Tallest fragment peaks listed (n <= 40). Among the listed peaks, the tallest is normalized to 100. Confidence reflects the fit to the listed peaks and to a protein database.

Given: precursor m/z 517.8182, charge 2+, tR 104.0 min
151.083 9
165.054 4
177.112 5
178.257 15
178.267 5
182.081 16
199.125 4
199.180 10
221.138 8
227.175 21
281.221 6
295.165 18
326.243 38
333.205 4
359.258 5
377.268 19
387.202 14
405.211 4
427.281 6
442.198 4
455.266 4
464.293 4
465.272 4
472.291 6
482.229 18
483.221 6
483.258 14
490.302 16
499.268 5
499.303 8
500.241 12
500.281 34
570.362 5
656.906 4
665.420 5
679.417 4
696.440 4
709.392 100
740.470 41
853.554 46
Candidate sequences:
#1 LIVPFGLLY | 0.75
#2 IIVPFGLLY | 0.25
Observed mass: 1033.622 Da
Ions assigned (first sequence): y6 (709.39); b8 (853.55); b7 (740.47); b3 (326.24); b2 (227.18); y2 (295.17); y1 (182.08); a2 (199.18); b5 (570.36); y4 (465.27)

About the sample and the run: Sample source (organism): Homo sapiens. Experimental condition: material: brain tumor tissue; clinical group: medulloblastoma; extract: HLA class I immunoprecipitation (W6/32). These peptides were analyzed without prior protease digestion. Tandem mass spectra were obtained on Orbitrap Fusion Lumos by means of CID fragmentation.